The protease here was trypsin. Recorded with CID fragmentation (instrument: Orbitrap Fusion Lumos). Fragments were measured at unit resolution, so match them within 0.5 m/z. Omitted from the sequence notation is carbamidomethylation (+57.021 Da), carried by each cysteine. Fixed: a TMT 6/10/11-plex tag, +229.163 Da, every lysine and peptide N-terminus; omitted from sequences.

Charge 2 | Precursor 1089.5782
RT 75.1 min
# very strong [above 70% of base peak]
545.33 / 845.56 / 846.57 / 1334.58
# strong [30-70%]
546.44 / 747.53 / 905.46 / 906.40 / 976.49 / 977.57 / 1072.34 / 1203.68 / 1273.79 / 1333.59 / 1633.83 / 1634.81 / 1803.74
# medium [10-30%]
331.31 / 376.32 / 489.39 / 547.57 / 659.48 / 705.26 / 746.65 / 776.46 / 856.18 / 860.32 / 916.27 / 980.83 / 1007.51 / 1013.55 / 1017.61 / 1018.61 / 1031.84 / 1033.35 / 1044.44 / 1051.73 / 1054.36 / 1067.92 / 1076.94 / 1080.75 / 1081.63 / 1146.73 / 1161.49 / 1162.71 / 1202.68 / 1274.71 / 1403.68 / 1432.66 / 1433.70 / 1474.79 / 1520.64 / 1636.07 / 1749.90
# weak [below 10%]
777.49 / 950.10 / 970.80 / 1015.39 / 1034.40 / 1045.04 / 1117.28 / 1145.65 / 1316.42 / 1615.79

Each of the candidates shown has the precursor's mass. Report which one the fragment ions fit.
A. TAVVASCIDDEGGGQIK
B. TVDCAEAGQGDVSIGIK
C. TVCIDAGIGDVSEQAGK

TVDCAEAGQGDVSIGIK, listed as B.

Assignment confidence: 99%
Peak assignments: 376.32 -> y1, 489.39 -> y2, 546.44 -> y3, 659.48 -> y4, 746.65 -> y5, 845.56 -> y6, 1017.61 -> y8, 1145.65 -> y9, 1202.68 -> y10, 1273.79 -> y11, 1633.83 -> y14, 331.31 -> b1, 545.33 -> b3, 705.26 -> b4, 776.46 -> b5, 905.46 -> b6, 976.49 -> b7, 1033.35 -> b8, 1161.49 -> b9, 1333.59 -> b11, 1432.66 -> b12, 1015.39 -> b8-H2O, 1615.79 -> b14-NH3, 1080.75 -> precursor-H2O++, 547.57 -> y3 isotope, 777.49 -> b5 isotope, 1034.40 -> b8 isotope, 1274.71 -> y11 isotope, 1433.70 -> b12 isotope